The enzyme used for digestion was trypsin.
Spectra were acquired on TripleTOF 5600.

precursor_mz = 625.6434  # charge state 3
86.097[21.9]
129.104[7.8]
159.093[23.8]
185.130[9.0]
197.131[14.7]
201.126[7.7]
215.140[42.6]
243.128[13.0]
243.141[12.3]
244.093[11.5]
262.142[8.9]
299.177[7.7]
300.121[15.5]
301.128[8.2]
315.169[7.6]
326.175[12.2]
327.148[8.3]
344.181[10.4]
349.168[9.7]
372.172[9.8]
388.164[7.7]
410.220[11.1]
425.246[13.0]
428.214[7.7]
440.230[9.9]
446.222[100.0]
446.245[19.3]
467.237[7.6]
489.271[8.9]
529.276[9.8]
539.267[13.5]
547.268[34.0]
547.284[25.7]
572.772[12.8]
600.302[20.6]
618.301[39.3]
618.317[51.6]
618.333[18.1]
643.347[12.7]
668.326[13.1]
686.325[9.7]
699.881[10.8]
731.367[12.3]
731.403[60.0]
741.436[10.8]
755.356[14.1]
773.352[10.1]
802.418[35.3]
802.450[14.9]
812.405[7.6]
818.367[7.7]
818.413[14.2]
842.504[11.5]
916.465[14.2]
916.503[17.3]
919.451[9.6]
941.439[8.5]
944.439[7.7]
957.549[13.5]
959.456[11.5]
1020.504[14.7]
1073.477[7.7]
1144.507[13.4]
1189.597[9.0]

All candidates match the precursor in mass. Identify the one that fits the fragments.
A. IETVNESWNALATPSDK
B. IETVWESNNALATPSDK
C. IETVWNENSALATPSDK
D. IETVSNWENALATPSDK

A, i.e. IETVNESWNALATPSDK. Matched ions (b and y): 15 for A, 12 for B, 10 for C and 12 for D.

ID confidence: 99%
Explained peaks: imm. L/I 86.10 | imm. W 159.09 | a2 215.14 | b2 243.13 | internal-NE 244.09 | y2 262.14 | internal-WN 301.13 | b3-H2O 326.18 | b3 344.18 | y3 349.17 | b4-H2O 425.25 | y4-H2O 428.21 | y4 446.22 | y5 547.27 | y6-H2O 600.30 | y6 618.32 | b6-H2O 668.33 | b6 686.33 | y7 731.40 | b7-H2O 755.36 | b7 773.35 | y8 802.42 | y9 916.47 | b8-H2O 941.44 | b8 959.46 | b9 1073.48 | b10 1144.51 | y11 1189.60